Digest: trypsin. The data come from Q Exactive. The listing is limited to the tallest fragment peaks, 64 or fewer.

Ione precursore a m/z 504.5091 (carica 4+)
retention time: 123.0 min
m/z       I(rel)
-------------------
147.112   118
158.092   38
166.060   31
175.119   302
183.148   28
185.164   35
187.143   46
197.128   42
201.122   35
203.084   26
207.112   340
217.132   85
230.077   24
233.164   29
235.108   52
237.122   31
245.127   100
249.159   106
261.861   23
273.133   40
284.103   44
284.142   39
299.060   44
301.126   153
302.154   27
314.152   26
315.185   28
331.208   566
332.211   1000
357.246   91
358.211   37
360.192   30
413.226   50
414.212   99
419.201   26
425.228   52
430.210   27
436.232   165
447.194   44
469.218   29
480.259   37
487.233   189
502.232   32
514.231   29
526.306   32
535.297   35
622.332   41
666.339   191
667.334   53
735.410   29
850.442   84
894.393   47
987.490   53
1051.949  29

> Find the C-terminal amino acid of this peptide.
R (arginine).

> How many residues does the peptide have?
Residues: 16.

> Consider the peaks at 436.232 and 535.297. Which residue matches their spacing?
The observed gap, 99.065, agrees with the residue mass of valine (V), 99.068.

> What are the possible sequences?
LYHPFEQIHDISVNFR - 99%

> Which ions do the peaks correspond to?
[(158.092, "y1-NH3"), (175.119, "y1"), (249.159, "a2"), (414.212, "b3"), (419.201, "y3-NH3"), (436.232, "y3"), (535.297, "y4"), (622.332, "y5"), (735.410, "y6"), (850.442, "y7"), (987.490, "y8")]

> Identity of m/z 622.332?
m/z 622.332 is due to y5, that is, the last 5 residues (SVNFR), charge 1+.

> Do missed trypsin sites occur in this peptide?
Zero.